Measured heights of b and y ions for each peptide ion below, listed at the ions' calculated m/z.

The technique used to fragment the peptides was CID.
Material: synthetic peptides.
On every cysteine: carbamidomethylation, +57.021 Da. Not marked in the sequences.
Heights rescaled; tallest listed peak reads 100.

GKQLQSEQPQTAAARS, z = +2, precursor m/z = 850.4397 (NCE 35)
262.151(1)[y(2)] 314.182(3)[b(3)] 333.188(4)[y(3)] 401.214(1)[y(8)^2] 404.225(9)[y(4)] 427.266(5)[b(4)] 450.233(1)[b(8)^2] 465.244(1)[y(9)^2] 475.262(8)[y(5)] 555.325(5)[b(5)]
573.281(1)[y(11)^2] 576.310(9)[y(6)] 613.312(1)[b(11)^2] 637.310(1)[y(12)^2] 642.357(3)[b(6)] 648.831(1)[b(12)^2] 684.349(1)[b(13)^2] 693.852(1)[y(13)^2] 704.369(3)[y(7)] 757.882(3)[y(14)^2]
771.400(10)[b(7)] 797.918(21)[b(15)^2] 801.421(100)[y(8)] 821.929(2)[y(15)^2] 899.458(26)[b(8)] 929.480(31)[y(9)] 996.511(1)[b(9)] 1058.522(19)[y(10)] 1124.569(5)[b(10)] 1145.555(49)[y(11)]
1225.617(5)[b(11)] 1273.613(21)[y(12)] 1296.654(9)[b(12)] 1367.691(6)[b(13)] 1386.697(16)[y(13)] 1438.729(3)[b(14)] 1514.756(3)[y(14)]

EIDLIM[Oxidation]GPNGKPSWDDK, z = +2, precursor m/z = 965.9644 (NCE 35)
358.161(5)[b(3)] 377.167(10)[y(3)] 471.245(10)[b(4)] 563.246(7)[y(4)] 572.275(3)[y(10)^2] 584.329(14)[b(5)] 641.329(4)[b(12)^2] 650.278(8)[y(5)] 674.304(10)[y(12)^2] 730.846(13)[y(13)^2]
731.364(12)[b(6)] 747.331(100)[y(6)] 787.388(51)[y(14)^2] 788.386(11)[b(7)] 835.398(10)[b(15)^2] 844.901(35)[y(15)^2] 875.426(12)[y(7)] 885.439(10)[b(8)] 892.912(28)[b(16)^2] 901.443(88)[y(16)^2]
932.447(34)[y(8)] 999.482(5)[b(9)] 1046.490(4)[y(9)] 1056.503(9)[b(10)] 1143.543(24)[y(10)] 1184.598(23)[b(11)] 1200.564(53)[y(11)] 1281.651(5)[b(12)] 1347.600(40)[y(12)] 1368.683(4)[b(13)]
1460.684(11)[y(13)] 1554.762(5)[b(14)] 1573.768(2)[y(14)] 1669.789(30)[b(15)] 1688.795(3)[y(15)] 1784.816(10)[b(16)] 1801.879(1)[y(16)]

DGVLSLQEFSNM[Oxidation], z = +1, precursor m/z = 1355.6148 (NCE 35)
385.208(1)[b(4)] 472.240(2)[b(5)] 514.197(11)[y(4)] 585.324(6)[b(6)] 643.239(16)[y(5)] 713.383(14)[b(7)] 771.298(44)[y(6)] 842.425(54)[b(8)] 884.382(23)[y(7)] 971.414(87)[y(8)]
989.494(100)[b(9)] 1076.526(47)[b(10)] 1084.498(33)[y(9)] 1183.566(4)[y(10)] 1190.569(42)[b(11)] 1240.588(8)[y(11)]

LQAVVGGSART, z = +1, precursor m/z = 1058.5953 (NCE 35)
313.187(4)[b(3)] 347.204(2)[y(3)] 412.255(13)[b(4)] 434.236(2)[y(4)] 491.257(2)[y(5)] 511.324(10)[b(5)] 548.279(7)[y(6)] 568.345(3)[b(6)] 625.367(2)[b(7)] 647.347(4)[y(7)]
712.399(5)[b(8)] 746.416(5)[y(8)] 783.436(4)[b(9)] 817.453(15)[y(9)] 939.537(100)[b(10)] 945.511(3)[y(10)]

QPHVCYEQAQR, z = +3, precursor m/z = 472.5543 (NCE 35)
152.092(1)[y(2)^2] 175.119(8)[y(1)] 182.092(1)[b(3)^2] 187.611(2)[y(3)^2] 226.119(1)[b(2)] 231.627(1)[b(4)^2] 251.640(10)[y(4)^2] 303.178(44)[y(2)] 311.642(4)[b(5)^2] 316.162(3)[y(5)^2]
363.178(1)[b(3)] 374.215(71)[y(3)] 393.174(3)[b(6)^2] 397.693(10)[y(6)^2] 457.695(28)[b(7)^2] 477.709(9)[y(7)^2] 502.273(100)[y(4)] 521.724(11)[b(8)^2] 527.243(14)[y(8)^2] 557.243(8)[b(9)^2]
595.772(6)[y(9)^2] 621.272(3)[b(10)^2] 622.277(3)[b(5)] 631.316(20)[y(5)] 644.299(1)[y(10)^2] 785.340(1)[b(6)] 794.379(11)[y(6)] 914.383(2)[b(7)] 954.410(2)[y(7)] 1042.441(1)[b(8)]
1053.478(1)[y(8)] 1113.478(1)[b(9)]